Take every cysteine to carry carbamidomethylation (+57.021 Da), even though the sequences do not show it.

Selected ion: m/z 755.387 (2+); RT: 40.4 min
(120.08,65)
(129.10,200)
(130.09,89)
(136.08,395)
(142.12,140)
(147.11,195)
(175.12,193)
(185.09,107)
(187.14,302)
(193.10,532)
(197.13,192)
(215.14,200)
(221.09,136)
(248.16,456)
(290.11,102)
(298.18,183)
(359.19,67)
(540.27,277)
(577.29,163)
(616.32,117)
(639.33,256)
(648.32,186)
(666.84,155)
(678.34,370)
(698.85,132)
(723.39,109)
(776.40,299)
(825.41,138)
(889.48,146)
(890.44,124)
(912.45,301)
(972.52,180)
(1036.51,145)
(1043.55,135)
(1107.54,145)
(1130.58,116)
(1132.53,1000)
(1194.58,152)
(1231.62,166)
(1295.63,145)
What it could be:
- ITTSAM(ox)LHVYETK, probability 99%
Modified residues: oxidation on M6
Monoisotopic mass: 1508.7545 Da
Source protein: Stretchin-Mlck, isoform R (Strn-Mlck, A1ZA73)
Location: 1049-1061
Protein's organism: Drosophila melanogaster
Residues the ladder does not order: Y10-E11
Fragment matches: 248.16 = y2 | 136.08 = immonium Y | 187.14 = a2 | 776.40 = y6 | 540.27 = y4 | 639.33 = y5 | 215.14 = b2 | 129.10 = y1-H2O | 147.11 = y1 | 197.13 = b2-H2O | 648.32 = y11++ | 298.18 = b3-H2O | 972.52 = y8-CH4SO | 1231.62 = y11-CH4SO | 666.84 = y12-CH4SO++ | 1194.58 = y10 | 889.48 = y7 | 1036.51 = y8 | 1107.54 = y9 | 1295.63 = y11 | 1043.55 = y9-CH4SO | 698.85 = y12++ | 616.32 = y11-CH4SO++ | 1130.58 = y10-CH4SO | 723.39 = p-CH4SO++ | 130.09 = y1-NH3 | 359.19 = y3-H2O

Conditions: Source organism: Drosophila melanogaster. The sample: material: flight muscle. Peptides were produced with trypsin as the protease. Mass spectrometer Q Exactive HF, fragmentation HCD.